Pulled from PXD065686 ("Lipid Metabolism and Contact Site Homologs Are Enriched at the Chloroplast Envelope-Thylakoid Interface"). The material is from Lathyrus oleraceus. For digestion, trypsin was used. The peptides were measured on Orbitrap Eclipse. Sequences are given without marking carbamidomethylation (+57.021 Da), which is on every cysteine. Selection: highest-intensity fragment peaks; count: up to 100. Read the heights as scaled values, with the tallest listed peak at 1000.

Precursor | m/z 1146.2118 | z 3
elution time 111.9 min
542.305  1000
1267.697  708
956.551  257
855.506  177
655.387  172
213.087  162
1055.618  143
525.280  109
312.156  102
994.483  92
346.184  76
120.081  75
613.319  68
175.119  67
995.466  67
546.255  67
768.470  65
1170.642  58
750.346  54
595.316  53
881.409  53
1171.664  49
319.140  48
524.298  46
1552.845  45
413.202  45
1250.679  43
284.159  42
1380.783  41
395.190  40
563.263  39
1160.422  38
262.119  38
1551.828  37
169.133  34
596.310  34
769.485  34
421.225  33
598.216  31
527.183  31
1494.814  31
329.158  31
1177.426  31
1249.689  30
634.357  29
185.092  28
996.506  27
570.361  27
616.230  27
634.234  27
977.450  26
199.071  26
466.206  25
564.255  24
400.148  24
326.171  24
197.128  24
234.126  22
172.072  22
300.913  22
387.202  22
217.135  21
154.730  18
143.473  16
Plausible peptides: {"DTSNGSANSNNNPFGFNFGNLPDVTSLIPVGNR": "90%"}
Mods: none | Molecular formula: C147H222N44O52 | Precursor error: +1.6 ppm | Share of listed intensity explained: 77% | Cleavages seen: 12 of 32 | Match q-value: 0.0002 | From protein: NAD(P)-binding domain-containing protein (KIW84_075688, A0A9D4ZZT6) | Position in protein: 59-91 | Taxon: Pisum sativum | Order taken from the database: D1-G19, P29-V30, G31-N32
Labelled peaks: F immonium at 120.081, PV-28 internal at 169.133, NG internal at 172.072, y1 at 175.119, PD-28 internal at 185.092, PV internal at 197.128, b2-18 at 199.071, PD internal at 213.087, FN-28 internal at 234.126, FN internal at 262.119, PDV internal at 312.156, GFN internal at 319.140, LPD internal at 326.171, y3-17 at 329.158, y3 at 346.184, b4-18 at 400.148, PDVT internal at 413.202, FGFN internal at 466.206, y5-17 at 525.280, y5 at 542.305, PFGFN internal at 563.263, PDVTSL internal at 613.319, y12^2+ at 634.357, y6 at 655.387, y7 at 768.470, y8 at 855.506, y9 at 956.551, y10 at 1055.618, y11 at 1170.642, y12-18 at 1249.689, y12-17 at 1250.679, y12 at 1267.697, y13 at 1380.783, y14 at 1494.814